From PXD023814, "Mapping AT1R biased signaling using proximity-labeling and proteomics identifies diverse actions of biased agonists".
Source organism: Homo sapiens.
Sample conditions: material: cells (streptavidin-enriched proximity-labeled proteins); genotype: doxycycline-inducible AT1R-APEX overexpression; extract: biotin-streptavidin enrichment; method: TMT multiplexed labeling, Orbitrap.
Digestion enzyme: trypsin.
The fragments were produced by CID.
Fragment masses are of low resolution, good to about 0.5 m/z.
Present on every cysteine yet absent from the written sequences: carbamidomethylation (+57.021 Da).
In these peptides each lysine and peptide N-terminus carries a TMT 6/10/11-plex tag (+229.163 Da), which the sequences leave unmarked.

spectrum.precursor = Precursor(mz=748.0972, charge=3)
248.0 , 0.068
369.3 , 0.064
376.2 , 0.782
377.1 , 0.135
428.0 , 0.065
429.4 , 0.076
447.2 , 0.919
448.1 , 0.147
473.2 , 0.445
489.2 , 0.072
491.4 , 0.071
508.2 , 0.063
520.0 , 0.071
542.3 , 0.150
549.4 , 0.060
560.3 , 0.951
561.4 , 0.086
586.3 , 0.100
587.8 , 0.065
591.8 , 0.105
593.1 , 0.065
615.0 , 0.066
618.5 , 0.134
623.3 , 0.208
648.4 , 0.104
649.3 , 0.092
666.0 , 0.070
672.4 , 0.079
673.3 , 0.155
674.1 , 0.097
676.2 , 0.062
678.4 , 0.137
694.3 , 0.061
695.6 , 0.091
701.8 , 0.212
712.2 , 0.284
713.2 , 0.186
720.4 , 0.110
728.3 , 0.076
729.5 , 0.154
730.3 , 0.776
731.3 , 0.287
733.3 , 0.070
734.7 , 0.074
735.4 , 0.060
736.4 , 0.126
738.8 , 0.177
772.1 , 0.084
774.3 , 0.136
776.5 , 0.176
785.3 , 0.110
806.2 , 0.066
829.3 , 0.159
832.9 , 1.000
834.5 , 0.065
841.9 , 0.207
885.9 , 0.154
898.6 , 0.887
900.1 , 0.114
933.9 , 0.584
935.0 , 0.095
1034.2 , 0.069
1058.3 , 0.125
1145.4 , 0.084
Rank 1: YMNCFLSPLLTLLAK
Assignment confidence: confident, 99%
Modified residues: only the fixed ones
Calculated mass: 2241.2671 Da
Precursor error: +1.2 ppm
Explained intensity: 59%
Cleavages seen: 9 of 14
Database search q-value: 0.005
Protein match: Autophagy-related protein 9A (ATG9A, Q7Z3C6)
Position in protein: 364-378
Fragment matches: b12-18^2+ at 832.9 | y3 at 560.3 | y2 at 447.2 | b13^2+ at 898.6 | y1 at 376.2 | b14^2+ at 933.9 | b5^2+ at 473.2 | b12^2+ at 841.9 | b11-18^2+ at 776.5 | y4 at 673.3 | y3-18 at 542.3 | y2 13C at 448.1 | b9^2+ at 678.4 | y5 at 774.3 | y1 13C at 377.1 | b6 at 1058.3 | b11^2+ at 785.3 | y3 13C at 561.4 | b7 at 1145.4 | b10^2+ at 734.7 | y9^2+ at 593.1 | y8^2+ at 549.4